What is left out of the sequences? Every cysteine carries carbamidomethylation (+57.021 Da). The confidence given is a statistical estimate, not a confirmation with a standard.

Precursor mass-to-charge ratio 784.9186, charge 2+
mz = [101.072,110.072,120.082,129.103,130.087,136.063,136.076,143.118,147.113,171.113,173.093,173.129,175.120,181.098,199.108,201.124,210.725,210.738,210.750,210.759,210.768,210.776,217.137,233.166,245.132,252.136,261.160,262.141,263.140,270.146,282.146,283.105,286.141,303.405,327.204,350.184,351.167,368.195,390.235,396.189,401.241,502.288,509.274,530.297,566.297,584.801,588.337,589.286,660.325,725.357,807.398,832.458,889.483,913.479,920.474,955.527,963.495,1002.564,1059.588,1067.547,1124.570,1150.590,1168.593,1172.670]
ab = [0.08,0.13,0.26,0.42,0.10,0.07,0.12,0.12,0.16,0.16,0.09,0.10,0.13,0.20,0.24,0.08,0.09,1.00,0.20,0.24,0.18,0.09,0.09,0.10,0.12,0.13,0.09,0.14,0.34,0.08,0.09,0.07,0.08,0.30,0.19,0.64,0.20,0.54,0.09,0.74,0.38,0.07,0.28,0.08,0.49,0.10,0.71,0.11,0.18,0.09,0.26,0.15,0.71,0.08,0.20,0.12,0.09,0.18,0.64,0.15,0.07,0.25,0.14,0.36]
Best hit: SLHNHAFIFTPTAL
P(correct): 0.99
Molecular formula: C74H109N19O19
Mass error: +5.1 ppm
Explained intensity: 17%
Bonds covered: 7 of 13
Peak annotations: y(4) at 401.241, y(5) +T at 502.288, b(2) +SL at 201.124, b(5) +HNH at 589.286, b(6) +A at 660.325, b(7) +F at 807.398, b(8) +I at 920.474, b(9) +F at 1067.547, b(10) +T at 1168.593, b(10)²⁺ at 584.801, b(10)-H2O at 1150.590, a(2) at 173.129, imm H at 110.072, imm F at 120.082

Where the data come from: The sample under study is from Drosophila melanogaster. Proteins were proteolysed with trypsin. Fragmented using HCD.